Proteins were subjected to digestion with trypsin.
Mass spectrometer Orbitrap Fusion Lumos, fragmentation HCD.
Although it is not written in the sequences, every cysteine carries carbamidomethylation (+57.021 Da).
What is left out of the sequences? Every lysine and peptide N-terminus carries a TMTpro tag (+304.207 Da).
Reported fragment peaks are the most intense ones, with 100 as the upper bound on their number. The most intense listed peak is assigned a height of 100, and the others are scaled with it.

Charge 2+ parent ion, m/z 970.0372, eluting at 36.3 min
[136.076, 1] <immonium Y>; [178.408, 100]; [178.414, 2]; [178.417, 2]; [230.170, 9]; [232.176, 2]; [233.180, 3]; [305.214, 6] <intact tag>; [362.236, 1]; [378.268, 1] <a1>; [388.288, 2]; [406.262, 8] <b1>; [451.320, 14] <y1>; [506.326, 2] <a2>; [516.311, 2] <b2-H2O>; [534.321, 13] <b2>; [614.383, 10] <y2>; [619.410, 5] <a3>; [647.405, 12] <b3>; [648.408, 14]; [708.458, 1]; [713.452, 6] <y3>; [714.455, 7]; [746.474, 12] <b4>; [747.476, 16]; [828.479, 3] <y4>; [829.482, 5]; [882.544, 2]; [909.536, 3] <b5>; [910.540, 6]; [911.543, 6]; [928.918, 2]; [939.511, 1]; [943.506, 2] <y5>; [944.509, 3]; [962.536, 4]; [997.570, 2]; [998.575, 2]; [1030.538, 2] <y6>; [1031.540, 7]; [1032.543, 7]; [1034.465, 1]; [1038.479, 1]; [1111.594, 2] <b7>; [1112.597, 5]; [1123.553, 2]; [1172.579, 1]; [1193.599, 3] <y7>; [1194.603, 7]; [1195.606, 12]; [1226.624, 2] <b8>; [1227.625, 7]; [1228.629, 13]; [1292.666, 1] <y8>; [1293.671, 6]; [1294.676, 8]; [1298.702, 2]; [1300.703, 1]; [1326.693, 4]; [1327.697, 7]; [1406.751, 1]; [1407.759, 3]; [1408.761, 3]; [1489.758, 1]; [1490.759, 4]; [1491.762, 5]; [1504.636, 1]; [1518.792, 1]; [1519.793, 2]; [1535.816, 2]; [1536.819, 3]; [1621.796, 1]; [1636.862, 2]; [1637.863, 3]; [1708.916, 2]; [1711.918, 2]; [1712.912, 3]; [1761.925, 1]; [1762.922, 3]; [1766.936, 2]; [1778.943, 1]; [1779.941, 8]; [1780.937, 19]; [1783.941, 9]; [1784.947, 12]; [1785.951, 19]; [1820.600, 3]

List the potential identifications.
#1 TQIVYSDDVYK, probability 0.99

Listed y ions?
y1, y2, y3, y4, y5, y6, y7 and y8.